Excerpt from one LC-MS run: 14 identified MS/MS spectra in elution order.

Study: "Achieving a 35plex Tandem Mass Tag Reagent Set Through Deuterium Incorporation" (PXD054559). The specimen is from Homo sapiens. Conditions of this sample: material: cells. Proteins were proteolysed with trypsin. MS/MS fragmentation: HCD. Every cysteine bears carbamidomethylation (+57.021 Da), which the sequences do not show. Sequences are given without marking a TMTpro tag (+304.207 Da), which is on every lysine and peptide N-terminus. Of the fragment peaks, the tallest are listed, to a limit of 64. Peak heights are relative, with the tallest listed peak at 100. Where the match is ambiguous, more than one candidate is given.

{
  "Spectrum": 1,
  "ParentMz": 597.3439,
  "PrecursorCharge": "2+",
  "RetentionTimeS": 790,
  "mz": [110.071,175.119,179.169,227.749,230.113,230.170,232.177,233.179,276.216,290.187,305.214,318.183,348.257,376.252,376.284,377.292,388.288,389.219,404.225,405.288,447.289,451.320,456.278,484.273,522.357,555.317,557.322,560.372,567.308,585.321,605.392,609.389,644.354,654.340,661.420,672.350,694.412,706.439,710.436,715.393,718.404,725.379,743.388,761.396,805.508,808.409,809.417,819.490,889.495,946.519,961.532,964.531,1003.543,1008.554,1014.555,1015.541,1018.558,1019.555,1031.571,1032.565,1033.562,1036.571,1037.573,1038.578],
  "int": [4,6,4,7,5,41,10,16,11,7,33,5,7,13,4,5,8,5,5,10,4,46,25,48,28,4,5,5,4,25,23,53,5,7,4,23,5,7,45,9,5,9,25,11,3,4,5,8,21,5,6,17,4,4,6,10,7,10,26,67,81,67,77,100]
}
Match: AAITETQR
Est. probability: 90%
Peak labels: 175.12 (y1) | 404.23 (y3) | 376.25 (b1) | 447.29 (b2) | 560.37 (b3) | 661.42 (b4) | 348.26 (a1) | 305.21 (cleaved tag)

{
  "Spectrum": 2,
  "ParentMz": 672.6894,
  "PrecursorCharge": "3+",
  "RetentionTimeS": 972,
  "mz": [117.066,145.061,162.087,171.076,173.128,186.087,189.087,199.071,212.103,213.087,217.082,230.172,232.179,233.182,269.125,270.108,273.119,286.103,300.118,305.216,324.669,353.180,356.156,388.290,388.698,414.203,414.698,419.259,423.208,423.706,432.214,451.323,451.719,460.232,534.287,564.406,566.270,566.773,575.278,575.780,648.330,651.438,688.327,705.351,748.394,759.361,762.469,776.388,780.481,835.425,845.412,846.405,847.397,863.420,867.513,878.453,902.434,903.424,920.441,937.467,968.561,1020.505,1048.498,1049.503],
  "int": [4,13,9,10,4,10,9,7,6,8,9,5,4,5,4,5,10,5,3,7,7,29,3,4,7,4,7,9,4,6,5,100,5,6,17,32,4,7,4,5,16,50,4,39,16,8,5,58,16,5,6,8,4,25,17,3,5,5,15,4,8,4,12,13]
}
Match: NDNGASGQTSESIK
Est. probability: 99%
Peak labels: 451.32 (y1) | 564.41 (y2) | 651.44 (y3) | 780.48 (y4) | 867.51 (y5) | 968.56 (y6) | 419.26 (b1) | 534.29 (b2) | 648.33 (b3) | 705.35 (b4) | 776.39 (b5) | 863.42 (b6) | 920.44 (b7) | 1048.50 (b8) | 762.47 (y4-H2O) | 688.33 (b4-NH3) | 759.36 (b5-NH3) | 845.41 (b6-H2O) | 902.43 (b7-H2O) | 903.42 (b7-NH3) | 748.39 (a5) | 835.43 (a6) | 1020.51 (a8) | 117.07 (int SG-CO) | 145.06 (int SG) | 171.08 (int TS-H2O) | 186.09 (int GQ) | 189.09 (int TS) | 199.07 (int SE-H2O) | 217.08 (int SE) | 273.12 (int SGQ) | 305.22 (cleaved tag) | 1049.50 (b8+i)

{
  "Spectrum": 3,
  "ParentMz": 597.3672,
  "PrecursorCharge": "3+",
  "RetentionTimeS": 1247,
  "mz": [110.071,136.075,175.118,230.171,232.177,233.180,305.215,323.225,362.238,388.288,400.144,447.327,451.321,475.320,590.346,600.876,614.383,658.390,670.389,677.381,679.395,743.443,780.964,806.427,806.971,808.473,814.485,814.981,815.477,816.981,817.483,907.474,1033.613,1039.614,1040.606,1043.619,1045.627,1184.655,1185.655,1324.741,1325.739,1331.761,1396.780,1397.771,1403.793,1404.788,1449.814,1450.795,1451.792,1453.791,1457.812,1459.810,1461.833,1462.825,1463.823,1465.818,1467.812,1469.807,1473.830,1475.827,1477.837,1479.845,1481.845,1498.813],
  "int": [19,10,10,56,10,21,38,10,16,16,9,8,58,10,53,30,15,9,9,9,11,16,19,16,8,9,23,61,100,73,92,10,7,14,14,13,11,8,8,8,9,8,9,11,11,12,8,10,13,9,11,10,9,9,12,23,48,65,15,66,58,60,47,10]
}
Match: GLDSETKK
Est. probability: 99%
Peak labels: 451.32 (y1) | 600.88 (y5²⁺) | 658.39 (y6²⁺) | 362.24 (b1) | 475.32 (b2) | 590.35 (b3) | 677.38 (b4) | 806.43 (b5) | 907.47 (b6) | 670.39 (b7²⁺) | 447.33 (a2) | 305.22 (cleaved tag)

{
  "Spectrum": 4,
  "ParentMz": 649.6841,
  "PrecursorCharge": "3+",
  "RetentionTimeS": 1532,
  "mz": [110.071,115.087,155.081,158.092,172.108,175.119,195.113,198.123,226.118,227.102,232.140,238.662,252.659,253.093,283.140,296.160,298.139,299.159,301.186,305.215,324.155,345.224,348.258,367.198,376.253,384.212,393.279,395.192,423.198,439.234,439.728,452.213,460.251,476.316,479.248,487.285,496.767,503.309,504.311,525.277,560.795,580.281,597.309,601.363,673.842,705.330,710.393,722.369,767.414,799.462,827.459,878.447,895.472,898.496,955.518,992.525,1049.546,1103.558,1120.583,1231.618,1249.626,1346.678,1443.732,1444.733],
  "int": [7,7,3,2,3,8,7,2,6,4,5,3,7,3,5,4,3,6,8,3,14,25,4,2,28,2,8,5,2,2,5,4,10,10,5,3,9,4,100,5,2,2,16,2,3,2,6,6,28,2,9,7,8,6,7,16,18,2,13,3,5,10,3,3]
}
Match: AQPPEAGPQGLHDLGR
Est. probability: 99%
Peak labels: 175.12 (y1) | 232.14 (y2) | 345.22 (y3) | 460.25 (y4) | 597.31 (y5) | 299.16 (y5²⁺) | 710.39 (y6) | 767.41 (y7) | 384.21 (y7²⁺) | 895.47 (y8) | 992.53 (y9) | 496.77 (y9²⁺) | 1049.55 (y10) | 525.28 (y10²⁺) | 1120.58 (y11) | 560.80 (y11²⁺) | 1249.63 (y12) | 1346.68 (y13) | 673.84 (y13²⁺) | 1443.73 (y14) | 722.37 (y14²⁺) | 376.25 (b1) | 504.31 (b2) | 601.36 (b3) | 827.46 (b5) | 898.50 (b6) | 955.52 (b7) | 158.09 (y1-NH3) | 580.28 (y5-NH3) | 878.45 (y8-NH3) | 439.23 (y8-H2O²⁺) | 439.73 (y8-NH3²⁺) | 1103.56 (y11-NH3) | 1231.62 (y12-H2O) | 487.29 (b2-NH3) | 348.26 (a1) | 476.32 (a2) | 799.46 (a5) | 155.08 (int GP) | 195.11 (int PP) | 198.12 (int QP-CO) | 226.12 (int QP) | 227.10 (int PE) | 253.09 (int HD) | 283.14 (int GPQ) | 298.14 (int PEA) | 324.16 (int PPE) | 395.19 (int PPEA) | 423.20 (int GLHD) | 452.21 (int QPPE) | 110.07 (immonium H) | 305.22 (cleaved tag) | 1444.73 (y14+i)

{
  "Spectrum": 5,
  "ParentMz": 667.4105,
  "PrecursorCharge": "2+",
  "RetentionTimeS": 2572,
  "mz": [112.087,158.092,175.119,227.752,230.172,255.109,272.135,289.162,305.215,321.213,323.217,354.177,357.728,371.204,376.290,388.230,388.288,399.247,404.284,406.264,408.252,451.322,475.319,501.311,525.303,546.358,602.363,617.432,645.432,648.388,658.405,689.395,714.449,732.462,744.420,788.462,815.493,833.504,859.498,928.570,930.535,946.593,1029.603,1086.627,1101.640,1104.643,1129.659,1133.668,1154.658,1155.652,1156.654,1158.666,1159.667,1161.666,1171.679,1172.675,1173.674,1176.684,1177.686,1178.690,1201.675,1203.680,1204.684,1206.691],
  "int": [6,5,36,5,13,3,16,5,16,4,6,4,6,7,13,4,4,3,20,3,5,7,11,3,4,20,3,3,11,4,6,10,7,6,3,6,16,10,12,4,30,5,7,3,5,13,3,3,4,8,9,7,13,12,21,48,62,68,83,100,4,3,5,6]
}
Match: VAAVSTIVNR
Est. probability: 99%
Peak labels: 175.12 (y1) | 289.16 (y2) | 388.23 (y3) | 501.31 (y4) | 602.36 (y5) | 689.40 (y6) | 788.46 (y7) | 859.50 (y8) | 930.54 (y9) | 404.28 (b1) | 475.32 (b2) | 546.36 (b3) | 645.43 (b4) | 732.46 (b5) | 833.50 (b6) | 946.59 (b7) | 158.09 (y1-NH3) | 272.14 (y2-NH3) | 371.20 (y3-NH3) | 714.45 (b5-H2O) | 815.49 (b6-H2O) | 928.57 (b7-H2O) | 376.29 (a1) | 617.43 (a4) | 658.41 (prec-H2O²⁺) | 112.09 (immonium R-NH3) | 305.22 (cleaved tag)

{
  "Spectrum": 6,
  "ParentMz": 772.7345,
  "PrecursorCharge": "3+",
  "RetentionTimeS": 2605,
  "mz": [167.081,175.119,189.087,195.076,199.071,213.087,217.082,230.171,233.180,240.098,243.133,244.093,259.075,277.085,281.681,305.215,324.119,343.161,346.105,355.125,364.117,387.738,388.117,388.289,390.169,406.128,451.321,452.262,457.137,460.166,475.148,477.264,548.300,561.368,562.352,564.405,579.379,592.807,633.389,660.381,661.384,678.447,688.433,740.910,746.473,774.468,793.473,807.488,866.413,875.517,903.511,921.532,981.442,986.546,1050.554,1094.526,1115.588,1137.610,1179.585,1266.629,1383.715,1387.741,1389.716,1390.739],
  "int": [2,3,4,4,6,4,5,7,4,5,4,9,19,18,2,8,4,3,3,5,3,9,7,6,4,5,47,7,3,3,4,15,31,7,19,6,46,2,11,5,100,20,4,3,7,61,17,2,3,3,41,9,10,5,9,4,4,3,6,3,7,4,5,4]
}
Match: GDALIEM[Oxidation]ESEQDVQK
Est. probability: 99%
Peak labels: 451.32 (y1) | 579.38 (y2) | 678.45 (y3) | 793.47 (y4) | 921.53 (y5) | 1137.61 (y7) | 477.26 (b2) | 548.30 (b3) | 661.38 (b4) | 774.47 (b5) | 903.51 (b6) | 1050.55 (b7) | 1179.59 (b8) | 1266.63 (b9) | 561.37 (y2-H2O) | 562.35 (y2-NH3) | 281.68 (y2-NH3²⁺) | 452.26 (y5-H2O²⁺) | 986.55 (b7-CH4SO) | 1115.59 (b8-CH4SO) | 633.39 (a4) | 746.47 (a5) | 875.52 (a6) | 189.09 (int ES-CO) | 199.07 (int ES-H2O) | 217.08 (int ES) | 243.13 (int IE) | 244.09 (int QD) | 259.08 (int EM[Oxidation]-H2O) | 277.09 (int EM[Oxidation]) | 343.16 (int QDV) | 346.11 (int M[Oxidation]ES-H2O) | 364.12 (int M[Oxidation]ES) | 388.12 (int EM[Oxidation]E-H2O) | 390.17 (int IEM[Oxidation]) | 406.13 (int EM[Oxidation]E) | 460.17 (int SEQD) | 305.22 (cleaved tag)

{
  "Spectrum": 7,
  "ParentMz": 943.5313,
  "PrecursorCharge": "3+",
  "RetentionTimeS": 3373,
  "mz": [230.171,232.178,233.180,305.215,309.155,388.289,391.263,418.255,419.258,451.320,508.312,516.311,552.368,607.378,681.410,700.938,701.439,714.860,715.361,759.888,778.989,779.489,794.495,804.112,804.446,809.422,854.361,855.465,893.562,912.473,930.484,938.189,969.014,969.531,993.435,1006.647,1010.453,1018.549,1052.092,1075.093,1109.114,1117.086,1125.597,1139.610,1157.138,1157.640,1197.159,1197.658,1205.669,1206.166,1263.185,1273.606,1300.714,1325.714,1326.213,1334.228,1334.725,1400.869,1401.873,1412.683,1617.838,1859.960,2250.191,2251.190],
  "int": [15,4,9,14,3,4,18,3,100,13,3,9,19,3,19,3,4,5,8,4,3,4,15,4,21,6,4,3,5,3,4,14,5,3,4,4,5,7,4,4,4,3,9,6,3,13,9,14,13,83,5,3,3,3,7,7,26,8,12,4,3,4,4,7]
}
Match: NPPNQSSNERPPSLLVIETK
Est. probability: 99%
Peak labels: 451.32 (y1) | 552.37 (y2) | 681.41 (y3) | 794.50 (y4) | 893.56 (y5) | 1006.65 (y6) | 1400.87 (y10) | 700.94 (y10²⁺) | 778.99 (y11²⁺) | 1157.14 (y18²⁺) | 1205.67 (y19²⁺) | 804.11 (y19³⁺) | 419.26 (b1) | 516.31 (b2) | 855.47 (b5) | 714.86 (b10²⁺) | 1197.16 (y19-NH3²⁺) | 391.26 (a1) | 309.16 (int PPN) | 508.31 (int PPSLL) | 607.38 (int PPSLLV) | 305.22 (cleaved tag) | 701.44 (y10²⁺+i) | 715.36 (b10²⁺+i) | 779.49 (y11²⁺+i) | 1197.66 (y19-NH3²⁺+i) | 1401.87 (y10+i)

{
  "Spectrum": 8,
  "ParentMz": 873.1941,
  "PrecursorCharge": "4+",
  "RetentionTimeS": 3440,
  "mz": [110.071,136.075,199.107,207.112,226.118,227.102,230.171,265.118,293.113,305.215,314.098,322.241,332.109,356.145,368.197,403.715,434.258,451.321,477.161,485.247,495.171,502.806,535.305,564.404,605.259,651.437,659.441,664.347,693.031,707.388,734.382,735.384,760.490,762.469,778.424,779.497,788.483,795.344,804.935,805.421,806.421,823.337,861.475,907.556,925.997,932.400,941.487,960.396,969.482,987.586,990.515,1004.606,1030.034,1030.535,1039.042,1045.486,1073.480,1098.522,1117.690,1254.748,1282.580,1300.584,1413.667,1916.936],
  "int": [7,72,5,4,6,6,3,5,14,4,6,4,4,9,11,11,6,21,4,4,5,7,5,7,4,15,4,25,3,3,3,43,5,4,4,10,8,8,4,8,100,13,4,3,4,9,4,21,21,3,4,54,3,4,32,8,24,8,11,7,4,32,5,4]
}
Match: ETEAAYESDIPEELCGHHLPQQSLK
Est. probability: 99%
Peak labels: 451.32 (y1) | 564.40 (y2) | 651.44 (y3) | 779.50 (y4) | 907.56 (y5) | 1004.61 (y6) | 502.81 (y6²⁺) | 1117.69 (y7) | 1254.75 (y8) | 804.94 (y11²⁺) | 861.48 (y12²⁺) | 926.00 (y13²⁺) | 990.52 (y14²⁺) | 1039.04 (y15²⁺) | 693.03 (y15³⁺) | 434.26 (b1) | 535.31 (b2) | 664.35 (b3) | 735.38 (b4) | 806.42 (b5) | 969.48 (b6) | 1098.52 (b7) | 1300.58 (b9) | 1413.67 (b10) | 762.47 (y4-NH3) | 987.59 (y6-NH3) | 1030.03 (y15-H2O²⁺) | 1030.54 (y15-NH3²⁺) | 1282.58 (b9-H2O) | 707.39 (a4) | 778.42 (a5) | 941.49 (a6) | 199.11 (int PE-CO) | 226.12 (int PQ) | 227.10 (int PE) | 265.12 (int YE-CO) | 293.11 (int YE) | 314.10 (int ESD-H2O) | 332.11 (int ESD) | 356.15 (int PEE) | 495.17 (int YESD) | 110.07 (immonium H) | 136.08 (immonium Y) | 305.22 (cleaved tag)

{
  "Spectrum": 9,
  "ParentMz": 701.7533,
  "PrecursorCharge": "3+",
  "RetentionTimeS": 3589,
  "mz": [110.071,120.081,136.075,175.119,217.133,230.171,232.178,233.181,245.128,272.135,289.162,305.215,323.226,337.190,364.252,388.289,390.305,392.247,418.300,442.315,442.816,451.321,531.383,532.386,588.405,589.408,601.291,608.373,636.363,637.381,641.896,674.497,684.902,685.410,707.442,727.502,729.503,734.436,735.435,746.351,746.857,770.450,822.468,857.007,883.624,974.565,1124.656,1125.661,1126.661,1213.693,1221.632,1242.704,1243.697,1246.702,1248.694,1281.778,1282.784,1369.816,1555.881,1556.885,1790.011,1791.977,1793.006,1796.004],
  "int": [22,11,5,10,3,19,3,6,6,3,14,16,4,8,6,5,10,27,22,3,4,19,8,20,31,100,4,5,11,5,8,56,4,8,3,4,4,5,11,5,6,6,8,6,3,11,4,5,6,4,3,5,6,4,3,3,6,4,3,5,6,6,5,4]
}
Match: SPFVSPWDKK
Est. probability: 99%
Peak labels: 451.32 (y1) | 883.62 (y2) | 442.32 (y2²⁺) | 1281.78 (y5) | 684.90 (y6²⁺) | 734.44 (y7²⁺) | 392.25 (b1) | 636.36 (b3) | 735.44 (b4) | 822.47 (b5) | 364.25 (a1) | 608.37 (a3) | 707.44 (a4) | 120.08 (immonium F) | 305.22 (cleaved tag)

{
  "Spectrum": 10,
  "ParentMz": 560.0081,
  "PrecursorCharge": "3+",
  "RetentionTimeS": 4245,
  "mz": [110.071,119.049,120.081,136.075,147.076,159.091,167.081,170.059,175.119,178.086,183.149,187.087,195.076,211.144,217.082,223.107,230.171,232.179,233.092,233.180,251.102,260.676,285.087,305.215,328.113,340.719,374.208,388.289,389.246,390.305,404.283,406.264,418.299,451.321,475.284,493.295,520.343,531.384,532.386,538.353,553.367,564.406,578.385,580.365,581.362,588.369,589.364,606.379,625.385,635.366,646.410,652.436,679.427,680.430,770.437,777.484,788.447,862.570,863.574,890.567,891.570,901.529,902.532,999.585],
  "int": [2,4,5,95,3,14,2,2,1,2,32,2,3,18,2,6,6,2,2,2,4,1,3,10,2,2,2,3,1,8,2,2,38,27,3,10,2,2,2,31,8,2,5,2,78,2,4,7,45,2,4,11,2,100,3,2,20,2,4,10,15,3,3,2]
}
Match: LYVPLYSSK
Est. probability: 99%
Peak labels: 451.32 (y1) | 538.35 (y2) | 625.39 (y3) | 788.45 (y4) | 901.53 (y5) | 418.30 (b1) | 581.36 (b2) | 680.43 (b3) | 777.48 (b4) | 890.57 (b5) | 520.34 (y2-H2O) | 260.68 (y2-H2O²⁺) | 770.44 (y4-H2O) | 390.31 (a1) | 553.37 (a2) | 652.44 (a3) | 862.57 (a5) | 183.15 (int PL-CO) | 211.14 (int PL) | 223.11 (int YS-CO) | 233.09 (int YS-H2O) | 251.10 (int YS) | 374.21 (int PLY) | 136.08 (immonium Y) | 305.22 (cleaved tag) | 902.53 (y5+i)

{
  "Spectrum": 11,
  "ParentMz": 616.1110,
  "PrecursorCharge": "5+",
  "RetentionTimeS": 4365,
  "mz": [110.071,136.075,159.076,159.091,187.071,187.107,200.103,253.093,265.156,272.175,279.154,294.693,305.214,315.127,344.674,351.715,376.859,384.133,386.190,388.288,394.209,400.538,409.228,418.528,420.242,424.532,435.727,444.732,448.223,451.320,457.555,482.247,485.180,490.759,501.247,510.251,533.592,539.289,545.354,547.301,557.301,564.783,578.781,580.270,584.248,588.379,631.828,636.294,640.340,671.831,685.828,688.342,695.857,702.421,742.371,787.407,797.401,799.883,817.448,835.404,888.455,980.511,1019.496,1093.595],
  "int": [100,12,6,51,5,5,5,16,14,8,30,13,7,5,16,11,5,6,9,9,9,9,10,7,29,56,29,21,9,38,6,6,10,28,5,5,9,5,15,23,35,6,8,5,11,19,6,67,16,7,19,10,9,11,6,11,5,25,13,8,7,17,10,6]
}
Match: DHMVTMHDVLDAQWLYDNHK
Est. probability: 99%
Peak labels: 451.32 (y1) | 588.38 (y2) | 294.69 (y2²⁺) | 702.42 (y3) | 351.72 (y3²⁺) | 817.45 (y4) | 409.23 (y4²⁺) | 980.51 (y5) | 490.76 (y5²⁺) | 1093.60 (y6) | 547.30 (y6²⁺) | 640.34 (y7²⁺) | 797.40 (y10²⁺) | 420.24 (b1) | 557.30 (b2) | 279.15 (b2²⁺) | 688.34 (b3) | 344.67 (b3²⁺) | 787.41 (b4) | 394.21 (b4²⁺) | 888.46 (b5) | 444.73 (b5²⁺) | 1019.50 (b6) | 510.25 (b6²⁺) | 578.78 (b7²⁺) | 386.19 (b7³⁺) | 636.29 (b8²⁺) | 424.53 (b8³⁺) | 685.83 (b9²⁺) | 457.56 (b9³⁺) | 742.37 (b10²⁺) | 799.88 (b11²⁺) | 533.59 (b11³⁺) | 835.40 (b12²⁺) | 482.25 (y5-NH3²⁺) | 631.83 (y7-NH3²⁺) | 695.86 (y8-NH3²⁺) | 539.29 (b2-H2O) | 435.73 (b5-H2O²⁺) | 501.25 (b6-H2O²⁺) | 159.08 (int DA-CO) | 187.07 (int DA) | 200.10 (int AQ) | 253.09 (int HD) | 315.13 (int DAQ) | 384.13 (int MHD) | 485.18 (int TMHD) | 110.07 (immonium H) | 136.08 (immonium Y) | 159.09 (immonium W) | 305.21 (cleaved tag)

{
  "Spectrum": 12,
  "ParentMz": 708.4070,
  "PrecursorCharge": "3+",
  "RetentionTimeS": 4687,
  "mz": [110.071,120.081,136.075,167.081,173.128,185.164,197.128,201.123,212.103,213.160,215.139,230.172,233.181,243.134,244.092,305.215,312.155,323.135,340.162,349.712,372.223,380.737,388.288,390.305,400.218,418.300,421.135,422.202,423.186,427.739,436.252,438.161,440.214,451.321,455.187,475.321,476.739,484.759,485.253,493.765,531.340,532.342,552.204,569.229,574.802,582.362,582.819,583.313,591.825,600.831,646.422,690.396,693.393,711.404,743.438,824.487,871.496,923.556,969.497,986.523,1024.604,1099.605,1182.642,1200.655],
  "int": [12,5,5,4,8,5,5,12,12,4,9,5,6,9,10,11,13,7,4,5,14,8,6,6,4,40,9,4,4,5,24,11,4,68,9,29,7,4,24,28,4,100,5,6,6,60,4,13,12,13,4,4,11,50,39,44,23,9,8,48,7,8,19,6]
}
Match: LGGPNQDLTVLEMK
Est. probability: 99%
Peak labels: 451.32 (y1) | 582.36 (y2) | 711.40 (y3) | 824.49 (y4) | 923.56 (y5) | 1024.60 (y6) | 418.30 (b1) | 475.32 (b2) | 532.34 (b3) | 743.44 (b5) | 871.50 (b6) | 986.52 (b7) | 1099.61 (b8) | 1200.66 (b9) | 693.39 (y3-H2O) | 969.50 (b7-NH3) | 1182.64 (b9-H2O) | 390.31 (a1) | 173.13 (int TV-CO) | 185.16 (int VL-CO) | 197.13 (int LT-H2O) | 201.12 (int TV) | 212.10 (int PN) | 213.16 (int VL) | 215.14 (int LT) | 243.13 (int LE) | 244.09 (int QD) | 340.16 (int PNQ) | 455.19 (int PNQD) | 305.22 (cleaved tag)

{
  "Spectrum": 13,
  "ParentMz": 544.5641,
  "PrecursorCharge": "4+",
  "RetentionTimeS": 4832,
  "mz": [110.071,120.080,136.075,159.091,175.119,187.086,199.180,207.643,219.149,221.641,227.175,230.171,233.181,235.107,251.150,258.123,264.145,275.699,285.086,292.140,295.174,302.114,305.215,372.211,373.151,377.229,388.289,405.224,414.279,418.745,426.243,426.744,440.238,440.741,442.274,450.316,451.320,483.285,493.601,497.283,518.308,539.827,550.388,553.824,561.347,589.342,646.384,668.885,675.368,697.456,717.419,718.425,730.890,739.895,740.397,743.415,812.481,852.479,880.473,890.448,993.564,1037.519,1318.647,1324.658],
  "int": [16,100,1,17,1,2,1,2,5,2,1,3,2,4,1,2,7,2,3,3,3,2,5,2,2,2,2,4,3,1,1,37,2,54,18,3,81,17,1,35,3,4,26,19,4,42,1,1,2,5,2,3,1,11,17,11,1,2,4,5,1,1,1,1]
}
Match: HFPGHLLAWDFVK
Est. probability: 99%
Peak labels: 451.32 (y1) | 550.39 (y2) | 275.70 (y2²⁺) | 697.46 (y3) | 812.48 (y4) | 442.27 (b1) | 221.64 (b1²⁺) | 589.34 (b2) | 295.17 (b2²⁺) | 743.42 (b4) | 372.21 (b4²⁺) | 880.47 (b5) | 440.74 (b5²⁺) | 993.56 (b6) | 497.28 (b6²⁺) | 553.82 (b7²⁺) | 739.90 (b10²⁺) | 493.60 (b10³⁺) | 730.89 (b10-H2O²⁺) | 414.28 (a1) | 561.35 (a2) | 852.48 (a5) | 199.18 (int LL-CO) | 227.18 (int LL) | 251.15 (int HL) | 258.12 (int AW) | 292.14 (int PGH) | 302.11 (int WD) | 373.15 (int AWD) | 405.22 (int PGHL) | 518.31 (int PGHLL) | 110.07 (immonium H) | 120.08 (immonium F) | 159.09 (immonium W) | 305.22 (cleaved tag) | 740.40 (b10²⁺+i)

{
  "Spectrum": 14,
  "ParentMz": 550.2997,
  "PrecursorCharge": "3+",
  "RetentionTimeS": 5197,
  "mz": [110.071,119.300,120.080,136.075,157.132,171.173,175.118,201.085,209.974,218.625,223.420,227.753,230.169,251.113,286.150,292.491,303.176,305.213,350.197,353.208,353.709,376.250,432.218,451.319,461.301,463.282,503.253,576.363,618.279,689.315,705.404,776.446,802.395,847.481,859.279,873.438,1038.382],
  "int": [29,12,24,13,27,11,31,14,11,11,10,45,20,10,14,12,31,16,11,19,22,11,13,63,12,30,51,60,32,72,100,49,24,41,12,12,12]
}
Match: ASLEAAIADAEQR
Est. probability: 99%
Peak labels: 175.12 (y1) | 303.18 (y2) | 432.22 (y3) | 503.25 (y4) | 618.28 (y5) | 689.32 (y6) | 802.40 (y7) | 873.44 (y8) | 376.25 (b1) | 463.28 (b2) | 576.36 (b3) | 705.40 (b4) | 776.45 (b5) | 847.48 (b6) | 286.15 (y2-NH3) | 201.09 (int EA) | 305.21 (cleaved tag)